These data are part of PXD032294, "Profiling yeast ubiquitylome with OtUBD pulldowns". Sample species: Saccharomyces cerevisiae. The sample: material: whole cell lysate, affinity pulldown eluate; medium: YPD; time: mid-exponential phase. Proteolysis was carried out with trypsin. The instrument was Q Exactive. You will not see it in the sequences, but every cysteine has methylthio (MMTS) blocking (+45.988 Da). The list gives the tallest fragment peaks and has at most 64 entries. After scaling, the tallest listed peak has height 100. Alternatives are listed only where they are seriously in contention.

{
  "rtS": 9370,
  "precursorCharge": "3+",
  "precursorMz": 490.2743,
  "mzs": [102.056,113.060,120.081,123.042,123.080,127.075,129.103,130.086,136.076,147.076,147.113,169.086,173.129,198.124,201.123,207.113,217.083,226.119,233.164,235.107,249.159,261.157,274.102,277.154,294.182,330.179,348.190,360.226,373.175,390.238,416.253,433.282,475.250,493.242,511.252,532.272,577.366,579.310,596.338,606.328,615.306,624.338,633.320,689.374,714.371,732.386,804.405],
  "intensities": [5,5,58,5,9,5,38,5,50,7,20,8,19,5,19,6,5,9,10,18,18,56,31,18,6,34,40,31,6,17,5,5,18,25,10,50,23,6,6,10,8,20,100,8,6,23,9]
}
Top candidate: LSFLYLVTGDVNK (99%)
Modifications: none | Formula: C69H109N15O20 | Mass error: +2.5 ppm | Matched intensity: 81% | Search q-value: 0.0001 | Protein's organism: Saccharomyces cerevisiae | Observed mass: 1467.801 Da | Order not shown by the fragments: L1-S2, L4-Y5
Marked peaks: 120.08 -> F immonium; 129.10 -> y(1)-18; 130.09 -> y(1)-17; 136.08 -> Y immonium; 147.11 -> y(1); 173.13 -> a(2); 201.12 -> b(2); 207.11 -> internal SF-28; 235.11 -> internal SF; 249.16 -> internal LY-28; 261.16 -> y(2); 274.10 -> internal TGD; 277.15 -> internal LY; 330.18 -> b(3)-18; 348.19 -> b(3); 360.23 -> y(3); 390.24 -> internal LYL; 475.25 -> y(4); 511.25 -> internal SFLY; 532.27 -> y(5); 606.33 -> b(5)-18; 615.31 -> y(6)-18; 624.34 -> b(5); 633.32 -> y(6); 714.37 -> y(7)-18; 732.39 -> y(7)